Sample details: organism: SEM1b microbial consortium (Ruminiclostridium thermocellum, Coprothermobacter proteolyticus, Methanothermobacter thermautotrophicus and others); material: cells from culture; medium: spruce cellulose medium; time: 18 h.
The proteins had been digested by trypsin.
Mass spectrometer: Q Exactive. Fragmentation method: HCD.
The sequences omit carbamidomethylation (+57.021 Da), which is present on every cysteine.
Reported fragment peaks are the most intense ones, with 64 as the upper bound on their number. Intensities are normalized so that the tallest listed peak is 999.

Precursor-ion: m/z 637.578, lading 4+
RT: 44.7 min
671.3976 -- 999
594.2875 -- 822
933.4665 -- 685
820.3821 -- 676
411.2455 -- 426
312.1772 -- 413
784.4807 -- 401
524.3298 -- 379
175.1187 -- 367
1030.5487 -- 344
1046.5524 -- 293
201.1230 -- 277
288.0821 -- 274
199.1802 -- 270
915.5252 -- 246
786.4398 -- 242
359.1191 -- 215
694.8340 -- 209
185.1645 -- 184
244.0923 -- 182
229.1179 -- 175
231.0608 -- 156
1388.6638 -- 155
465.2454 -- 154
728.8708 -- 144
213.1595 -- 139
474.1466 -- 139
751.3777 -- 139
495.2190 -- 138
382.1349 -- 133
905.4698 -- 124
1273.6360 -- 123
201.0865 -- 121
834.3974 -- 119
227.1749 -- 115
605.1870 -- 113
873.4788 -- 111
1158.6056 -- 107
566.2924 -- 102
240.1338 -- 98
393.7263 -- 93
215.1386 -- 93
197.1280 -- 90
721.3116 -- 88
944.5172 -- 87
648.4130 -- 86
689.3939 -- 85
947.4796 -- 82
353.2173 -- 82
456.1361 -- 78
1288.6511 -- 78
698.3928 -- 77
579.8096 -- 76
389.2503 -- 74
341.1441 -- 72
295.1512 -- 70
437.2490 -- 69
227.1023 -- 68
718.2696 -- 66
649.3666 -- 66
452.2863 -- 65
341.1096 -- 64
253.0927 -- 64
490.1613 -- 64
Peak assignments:
175.1187	y1 +R
312.1772	y2 +H
411.2455	y3 +V
524.3298	y4 +L
671.3976	y5 +F
784.4807	y6 +I
915.5252	y7 +M
1030.5487	y8 +D
1158.6056	y10 +GA
579.8096	y10++
1273.6360	y11 +D
1388.6638	y12 +D
694.8340	y12++
751.3777	y13++ +I
213.1595	b2 +VL
465.2454	b4 +DH
594.2875	b5 +E
820.3821	b7 +PE
933.4665	b8 +I
1046.5524	b9 +L
295.1512	y2-NH3
185.1645	a2
437.2490	a4
566.2924	a5
905.4698	a8
199.1802	internal-IL-CO
201.1230	internal-LD-CO
227.1023	internal-EP
227.1749	internal-IL
229.1179	internal-LD
231.0608	internal-DD
244.0923	internal-DGA
253.0927	internal-DH
288.0821	internal-DDG
359.1191	internal-DDGA
382.1349	internal-DHE
495.2190	internal-LDHE
Candidates, best first:
1. VLDHEPEILIDDGADMIFLVHR (very high)
PTMs: none; Chemical formula: C114H179N29O35S; Monoisotopic mass: 2546.2839 Da; Intensity explained: 79%; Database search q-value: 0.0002; Species: Methanothermobacter thermautotrophicus; Neutral mass: 2546.283 Da; Order not fixed by the main ion series: V1-L2, D3-H4, P6-E7, G13-A14